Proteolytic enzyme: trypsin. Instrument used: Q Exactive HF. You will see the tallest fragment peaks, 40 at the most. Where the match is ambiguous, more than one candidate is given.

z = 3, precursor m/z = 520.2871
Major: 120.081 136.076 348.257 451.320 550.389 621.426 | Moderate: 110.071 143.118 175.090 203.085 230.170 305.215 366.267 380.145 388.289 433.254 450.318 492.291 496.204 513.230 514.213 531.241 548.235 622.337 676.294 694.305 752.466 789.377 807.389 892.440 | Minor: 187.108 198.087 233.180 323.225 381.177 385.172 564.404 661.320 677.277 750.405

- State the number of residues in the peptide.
  The peptide has 11 residues.

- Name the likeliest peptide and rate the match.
  QSVTDYLMAVK[+304.2071]
Posterior probability: 99%
Could also be: none

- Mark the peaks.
  451.320 [y1] | 550.389 [y2] | 621.426 [y3] | 752.466 [y4] | 531.241 [b5] | 694.305 [b6] | 807.389 [b7] | 198.087 [b2-H2O] | 513.230 [b5-H2O] | 514.213 [b5-NH3] | 676.294 [b6-H2O] | 677.277 [b6-NH3] | 789.377 [b7-H2O] | 175.090 [int MA-CO] | 187.108 [int SV] | 203.085 [int MA] | 380.145 [int TDY] | 136.076 [imm(Y)] | 305.215 [whole tag]

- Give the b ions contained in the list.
  b5, b6 and b7.

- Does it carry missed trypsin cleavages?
  None present.